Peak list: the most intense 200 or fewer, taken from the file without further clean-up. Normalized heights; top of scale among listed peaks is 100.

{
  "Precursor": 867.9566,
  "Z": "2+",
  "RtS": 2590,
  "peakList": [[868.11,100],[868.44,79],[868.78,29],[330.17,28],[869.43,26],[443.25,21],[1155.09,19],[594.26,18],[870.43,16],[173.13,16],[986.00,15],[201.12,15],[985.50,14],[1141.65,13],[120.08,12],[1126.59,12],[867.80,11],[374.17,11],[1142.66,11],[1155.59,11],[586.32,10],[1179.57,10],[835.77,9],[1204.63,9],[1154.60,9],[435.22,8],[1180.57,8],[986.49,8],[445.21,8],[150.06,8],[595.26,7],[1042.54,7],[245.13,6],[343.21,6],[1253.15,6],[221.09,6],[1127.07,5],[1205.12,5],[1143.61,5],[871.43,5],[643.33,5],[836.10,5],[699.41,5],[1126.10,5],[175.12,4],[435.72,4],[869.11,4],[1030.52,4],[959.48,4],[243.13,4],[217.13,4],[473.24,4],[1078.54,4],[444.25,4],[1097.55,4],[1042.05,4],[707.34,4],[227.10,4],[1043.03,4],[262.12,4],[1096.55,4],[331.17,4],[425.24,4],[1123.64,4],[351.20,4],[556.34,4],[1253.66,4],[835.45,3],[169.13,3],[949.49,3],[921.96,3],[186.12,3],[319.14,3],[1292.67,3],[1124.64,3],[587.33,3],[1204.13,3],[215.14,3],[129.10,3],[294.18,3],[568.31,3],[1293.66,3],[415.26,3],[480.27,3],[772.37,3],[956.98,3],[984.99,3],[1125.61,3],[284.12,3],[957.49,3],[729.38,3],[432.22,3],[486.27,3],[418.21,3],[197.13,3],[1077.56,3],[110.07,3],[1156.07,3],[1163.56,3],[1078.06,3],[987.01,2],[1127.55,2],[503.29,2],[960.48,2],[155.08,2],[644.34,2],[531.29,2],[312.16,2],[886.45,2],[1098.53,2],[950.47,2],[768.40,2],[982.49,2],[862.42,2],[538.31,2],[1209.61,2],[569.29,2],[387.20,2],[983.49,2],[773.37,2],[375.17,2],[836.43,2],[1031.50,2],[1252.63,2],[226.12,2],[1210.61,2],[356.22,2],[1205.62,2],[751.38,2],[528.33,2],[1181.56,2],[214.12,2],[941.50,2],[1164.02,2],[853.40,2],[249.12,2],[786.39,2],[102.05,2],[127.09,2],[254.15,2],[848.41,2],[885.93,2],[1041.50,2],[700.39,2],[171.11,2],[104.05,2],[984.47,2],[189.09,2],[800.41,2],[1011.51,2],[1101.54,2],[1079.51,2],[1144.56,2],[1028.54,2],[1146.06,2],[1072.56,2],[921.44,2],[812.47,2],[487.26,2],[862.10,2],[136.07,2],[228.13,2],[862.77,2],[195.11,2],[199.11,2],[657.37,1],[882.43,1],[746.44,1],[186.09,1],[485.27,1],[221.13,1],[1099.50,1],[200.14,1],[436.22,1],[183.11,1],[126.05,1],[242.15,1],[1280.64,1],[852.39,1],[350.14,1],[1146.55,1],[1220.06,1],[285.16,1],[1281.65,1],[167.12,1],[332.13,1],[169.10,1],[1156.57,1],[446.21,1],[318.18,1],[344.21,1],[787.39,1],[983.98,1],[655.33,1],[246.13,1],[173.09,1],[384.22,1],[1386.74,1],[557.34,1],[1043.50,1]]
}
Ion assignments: 150.06 -> y1 +M | 221.09 -> y2 +A | 350.14 -> y3 +E | 594.26 -> y5 +PF | 707.34 -> y6 +L | 835.45 -> y7 +K | 949.49 -> y8 +N | 1078.54 -> y9 +E | 1179.57 -> y10 +T | 1292.67 -> y11 +I | 201.12 -> b2 +SI | 330.17 -> b3 +E | 443.25 -> b4 +L | 556.34 -> b5 +I | 657.37 -> b6 +T | 1141.65 -> b10 | 332.13 -> y3-H2O | 183.11 -> b2-H2O | 312.16 -> b3-H2O | 425.24 -> b4-H2O | 538.31 -> b5-H2O | 1123.64 -> b10-H2O | 173.13 -> a2 | 415.26 -> a4 | 356.22 -> internal IEL | 374.17 -> internal PFE | 445.21 -> internal PFEA | 473.24 -> internal TENK | 485.27 -> internal ENKL | 487.26 -> internal LPFE | 102.05 -> Imm-E | 104.05 -> Imm-M | 120.08 -> Imm-F | 331.17 -> b3 iso1 | 444.25 -> b4 iso1 | 446.21 -> internal PFEA iso1 | 557.34 -> b5 iso1 | 595.26 -> y5 iso1 | 1124.64 -> b10-H2O iso1 | 1142.66 -> b10 iso1 | 1180.57 -> y10 iso1 | 1293.66 -> y11 iso1
Rank 1: SIELITENKLPFEAM [99%]
PTMs: none; Formula: C78H127N17O25S; Theoretical neutral mass: 1733.8910 Da; Bonds covered: 12 of 14; From protein: L-threonine 3-dehydrogenase (Celly_0408, F0RIB7); Position in protein: 292-306; Taxon: Cellulophaga lytica; Precursor neutral mass: 1733.899 Da; Specificity: one end was not made by the enzyme

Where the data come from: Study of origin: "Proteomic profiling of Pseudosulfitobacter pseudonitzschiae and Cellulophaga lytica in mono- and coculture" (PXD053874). Species listed for the study: Cellulophaga lytica and Pseudosulfitobacter pseudonitzschiae. The sample: material: cells from agar colonies; medium: RMAR agar (1.2% agar). The protease used was trypsin. Precursors were fragmented using HCD; instrument: Orbitrap Exploris 480.